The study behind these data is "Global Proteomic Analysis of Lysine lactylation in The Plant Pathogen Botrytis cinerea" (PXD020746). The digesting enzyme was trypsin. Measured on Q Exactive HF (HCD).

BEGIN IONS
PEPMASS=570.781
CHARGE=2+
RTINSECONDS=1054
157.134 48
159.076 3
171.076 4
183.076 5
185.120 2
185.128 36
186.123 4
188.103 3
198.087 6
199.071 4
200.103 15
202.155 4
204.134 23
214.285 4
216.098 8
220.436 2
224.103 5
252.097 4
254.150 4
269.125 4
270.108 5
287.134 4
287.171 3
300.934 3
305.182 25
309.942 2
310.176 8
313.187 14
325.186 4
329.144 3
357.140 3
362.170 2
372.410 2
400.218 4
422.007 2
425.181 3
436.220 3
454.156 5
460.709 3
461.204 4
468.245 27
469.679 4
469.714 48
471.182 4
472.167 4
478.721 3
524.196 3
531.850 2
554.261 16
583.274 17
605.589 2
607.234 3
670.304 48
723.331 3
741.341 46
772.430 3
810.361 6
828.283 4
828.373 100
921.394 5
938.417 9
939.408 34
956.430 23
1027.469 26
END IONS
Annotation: 204.134 y2; 305.182 y3; 468.245 y4; 583.274 y5; 670.304 y6; 741.341 y7; 828.373 y8; 956.430 y9; 478.721 y9++; 1027.469 y10; 185.128 b2; 313.187 b3; 400.218 b4; 186.123 y2-H2O; 287.171 y3-H2O; 723.331 y7-H2O; 362.170 y7-H2O++; 810.361 y8-H2O; 938.417 y9-H2O; 939.408 y9-NH3; 469.714 y9-H2O++; 157.134 a2; 159.076 int SA; 188.103 int QS-CO; 198.087 int QS-H2O; 200.103 int AQ; 216.098 int QS; 269.125 int AQS-H2O; 287.134 int AQS
Likeliest peptide: LAQSASDYTGK (99%)
Monoisotopic mass: 1139.5459 Da; Share of listed intensity explained: 81%; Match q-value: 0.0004; Residues whose order the peaks leave open: G10-K11